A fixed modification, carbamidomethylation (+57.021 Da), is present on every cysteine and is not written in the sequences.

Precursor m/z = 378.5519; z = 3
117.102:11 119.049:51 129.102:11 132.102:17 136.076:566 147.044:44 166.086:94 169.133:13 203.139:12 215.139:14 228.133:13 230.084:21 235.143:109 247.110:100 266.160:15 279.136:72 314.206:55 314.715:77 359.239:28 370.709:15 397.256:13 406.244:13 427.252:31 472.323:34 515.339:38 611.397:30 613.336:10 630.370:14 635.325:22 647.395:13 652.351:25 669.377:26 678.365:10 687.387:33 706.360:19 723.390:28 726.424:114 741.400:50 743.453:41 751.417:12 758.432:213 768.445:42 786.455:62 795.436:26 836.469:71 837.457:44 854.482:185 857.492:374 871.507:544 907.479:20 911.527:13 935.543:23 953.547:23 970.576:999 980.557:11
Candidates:
- YVQDRIRAL [99%]
Mods: none
Calculated monoisotopic mass: 1132.6353 Da
Precursor mass error: -1.3 ppm
Share of listed intensity explained: 62%
Bond coverage: 8 of 8
Precursor neutral mass: 1132.634 Da
Fragment annotation:
* 970.576 = y8
* 136.076 = Imm-Y
* 871.507 = y7
* 854.482 = y7-NH3
* 726.424 = y6-NH3
* 235.143 = a2
* 314.715 = y5²⁺
* 743.453 = y6
* 472.323 = y4
* 427.252 = y7-H2O²⁺
* 611.397 = y5-NH3
* 359.239 = y3
* 953.547 = y8-NH3
* 132.102 = y1
* 228.133 = int VQ
* 203.139 = y2

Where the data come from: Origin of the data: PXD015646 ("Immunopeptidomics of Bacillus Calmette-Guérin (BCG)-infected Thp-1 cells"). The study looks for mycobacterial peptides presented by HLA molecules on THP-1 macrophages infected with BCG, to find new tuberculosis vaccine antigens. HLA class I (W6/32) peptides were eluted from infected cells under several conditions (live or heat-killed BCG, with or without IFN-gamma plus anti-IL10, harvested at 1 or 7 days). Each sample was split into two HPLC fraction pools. The sample: organism: Homo sapiens infected with Mycobacterium bovis BCG; strain: THP-1; material: macrophage-like cells (PMA-differentiated); treatment: infection with BCG-GFP; extract: HLA class I-bound peptides (W6/32 immunoprecipitation); fraction: pooled odd HPLC fractions. Was there a digestion step? No, the peptides were measured without protease treatment. Mass spectrometer used: Orbitrap Fusion Lumos.